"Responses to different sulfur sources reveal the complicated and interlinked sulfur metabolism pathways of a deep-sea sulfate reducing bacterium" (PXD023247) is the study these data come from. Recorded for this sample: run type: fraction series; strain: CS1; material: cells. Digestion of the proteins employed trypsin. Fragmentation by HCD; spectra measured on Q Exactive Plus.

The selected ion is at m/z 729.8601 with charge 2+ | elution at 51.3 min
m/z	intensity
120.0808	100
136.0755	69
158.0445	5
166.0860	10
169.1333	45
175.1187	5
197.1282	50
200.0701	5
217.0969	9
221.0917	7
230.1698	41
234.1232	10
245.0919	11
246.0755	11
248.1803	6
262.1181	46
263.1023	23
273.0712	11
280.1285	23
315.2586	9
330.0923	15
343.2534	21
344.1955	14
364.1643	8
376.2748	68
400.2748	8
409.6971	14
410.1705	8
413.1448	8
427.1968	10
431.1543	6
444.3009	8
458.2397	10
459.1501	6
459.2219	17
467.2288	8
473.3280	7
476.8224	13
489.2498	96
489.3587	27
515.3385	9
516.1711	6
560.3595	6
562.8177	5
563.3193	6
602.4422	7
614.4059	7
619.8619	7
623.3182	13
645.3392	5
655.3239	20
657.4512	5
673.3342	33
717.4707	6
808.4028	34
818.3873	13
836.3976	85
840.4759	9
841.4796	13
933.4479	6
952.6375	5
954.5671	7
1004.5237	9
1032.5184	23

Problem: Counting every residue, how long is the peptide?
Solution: A total of 11 residues.

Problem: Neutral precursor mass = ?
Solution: Taking the proton mass 1.00728 off the m/z and then multiplying by 2 gives 1457.706 Da.

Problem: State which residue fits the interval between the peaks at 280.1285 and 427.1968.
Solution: The gap comes to 147.0683. The residue that fits is phenylalanine (F), residue mass 147.0684.

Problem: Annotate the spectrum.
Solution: imm. F (120.0808), imm. Y (136.0755), y1 (166.0860), int. PV-CO (169.1333), int. PV (197.1282), tag ion (230.1698), y2-H2O (262.1181), y2-NH3 (263.1023), y2 (280.1285), int. PVF (344.1955), y3-NH3 (410.1705), y3 (427.1968), int. PVFN (458.2397), b3 (489.2498), y5 (623.3182), a5 (645.3392), b5-H2O (655.3239), b5 (673.3342), a6 (808.4028), b6-H2O (818.3873), b6 (836.3976), b7 (933.4479), a8 (1004.5237), b8 (1032.5184)

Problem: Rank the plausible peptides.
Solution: {"(+229.16)-SGDPSYPVFNF": "99%"}

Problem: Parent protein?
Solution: Hydrogenase iron-sulfur subunit (E8L03_09640, A0ABX6NEY9), residues 546 to 556 (not unique: other genes encoding it, 1).

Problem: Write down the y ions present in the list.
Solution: y1, y2, y3 and y5.